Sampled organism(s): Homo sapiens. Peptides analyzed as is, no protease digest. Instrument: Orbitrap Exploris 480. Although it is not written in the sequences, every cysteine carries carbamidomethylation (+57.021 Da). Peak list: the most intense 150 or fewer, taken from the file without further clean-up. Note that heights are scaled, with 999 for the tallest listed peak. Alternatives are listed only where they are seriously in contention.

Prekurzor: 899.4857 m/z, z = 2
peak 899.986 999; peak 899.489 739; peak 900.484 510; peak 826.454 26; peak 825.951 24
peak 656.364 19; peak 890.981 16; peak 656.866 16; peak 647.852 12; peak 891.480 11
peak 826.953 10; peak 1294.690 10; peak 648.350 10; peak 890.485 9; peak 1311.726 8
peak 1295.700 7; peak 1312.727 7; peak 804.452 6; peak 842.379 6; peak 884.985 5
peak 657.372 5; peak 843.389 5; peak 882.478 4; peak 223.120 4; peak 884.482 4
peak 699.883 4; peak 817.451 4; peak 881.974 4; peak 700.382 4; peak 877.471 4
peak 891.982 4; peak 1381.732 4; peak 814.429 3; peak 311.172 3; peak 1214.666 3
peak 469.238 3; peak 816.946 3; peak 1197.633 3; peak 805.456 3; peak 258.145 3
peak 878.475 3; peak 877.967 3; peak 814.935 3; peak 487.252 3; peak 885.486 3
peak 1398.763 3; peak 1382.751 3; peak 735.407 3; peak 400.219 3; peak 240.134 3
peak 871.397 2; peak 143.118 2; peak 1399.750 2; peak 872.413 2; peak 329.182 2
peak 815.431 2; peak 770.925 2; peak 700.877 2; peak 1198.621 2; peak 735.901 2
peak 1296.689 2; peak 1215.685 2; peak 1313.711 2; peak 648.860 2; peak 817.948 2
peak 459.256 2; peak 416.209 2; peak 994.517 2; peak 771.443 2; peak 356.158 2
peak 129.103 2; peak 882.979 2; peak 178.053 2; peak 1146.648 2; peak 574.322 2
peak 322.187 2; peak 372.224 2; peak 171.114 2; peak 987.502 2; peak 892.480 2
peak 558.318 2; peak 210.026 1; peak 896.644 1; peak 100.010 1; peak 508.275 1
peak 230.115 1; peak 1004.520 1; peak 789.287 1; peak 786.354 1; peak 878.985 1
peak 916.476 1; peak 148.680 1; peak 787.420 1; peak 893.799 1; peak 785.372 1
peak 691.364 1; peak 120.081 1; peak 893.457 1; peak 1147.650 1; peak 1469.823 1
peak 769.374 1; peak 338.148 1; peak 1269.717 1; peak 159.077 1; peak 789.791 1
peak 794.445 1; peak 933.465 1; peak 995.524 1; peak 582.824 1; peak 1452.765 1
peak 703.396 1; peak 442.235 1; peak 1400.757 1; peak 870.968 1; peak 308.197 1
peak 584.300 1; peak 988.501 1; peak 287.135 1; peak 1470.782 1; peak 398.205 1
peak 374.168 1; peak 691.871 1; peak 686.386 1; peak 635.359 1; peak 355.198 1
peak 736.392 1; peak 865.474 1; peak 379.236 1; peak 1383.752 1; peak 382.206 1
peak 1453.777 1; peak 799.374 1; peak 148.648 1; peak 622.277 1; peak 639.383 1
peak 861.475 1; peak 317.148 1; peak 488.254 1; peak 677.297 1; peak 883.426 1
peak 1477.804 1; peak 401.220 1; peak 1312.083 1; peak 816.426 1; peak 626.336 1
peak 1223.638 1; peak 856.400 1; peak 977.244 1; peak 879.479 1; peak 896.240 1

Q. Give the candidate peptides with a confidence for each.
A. GLSAASPPLAETGAPRRF - 99%

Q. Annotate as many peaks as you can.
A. 120.08: immonium F; 143.12: a2; 159.08: internal SA; 171.11: b2; 230.12: internal SAA; 240.13: b3-H2O; 258.15: b3; 308.20: internal PPL; 311.17: b4-H2O; 317.15: internal SAAS; 322.19: y2; 329.18: b4; 372.22: a5; 379.24: internal PPLA; 382.21: b5-H2O; 400.22: b5; 401.22: b5+i; 459.26: a6; 469.24: b6-H2O; 487.25: b6; 488.25: b6+i; 508.28: internal PPLAE; 558.32: y4-NH3; 584.30: b7; 647.85: y12-NH3(2+); 648.35: y12-NH3(2+)+i; 656.36: y12(2+); 656.87: y12(2+)+i; 657.37: y12(2+)+2i; 686.39: y6-NH3; 691.36: y13-NH3(2+); 691.87: y13-NH3(2+)+i; 699.88: y13(2+); 700.38: y13(2+)+i; 700.88: y13(2+)+2i; 703.40: y6; 735.41: y14(2+); 770.93: y15(2+); 787.42: y7-NH3; 794.45: b9; 804.45: y7; 805.46: y7+i; 814.43: y16(2+); 814.94: y16(2+)+i; 815.43: y16(2+)+2i; 816.95: b17(2+); 817.45: b17(2+)+i; 817.95: b17(2+)+2i; 865.47: b10; 870.97: y17(2+); 890.49: precursor-H2O(2+); 890.98: precursor-NH3(2+); 891.48: precursor-NH3(2+)+i; 891.98: precursor-NH3(2+)+2i; 892.48: precursor-NH3(2+)+3i; 899.49: precursor(2+); 899.99: precursor(2+)+i; 900.48: precursor(2+)+2i; 916.48: y8-NH3; 987.50: y9-NH3; 988.50: y9-NH3+i; 994.52: b11; 995.52: b11+i; 1004.52: y9; 1197.63: y11-NH3; 1214.67: y11; 1223.64: b14; 1294.69: y12-NH3; 1295.70: y12-NH3+i; 1311.73: y12; 1312.73: y12+i; 1381.73: y13-NH3; 1398.76: y13; 1452.77: y14-NH3; 1453.78: y14-NH3+i

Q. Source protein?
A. ProSAAS (PCSK1N, Q9UHG2), residues 42 to 59.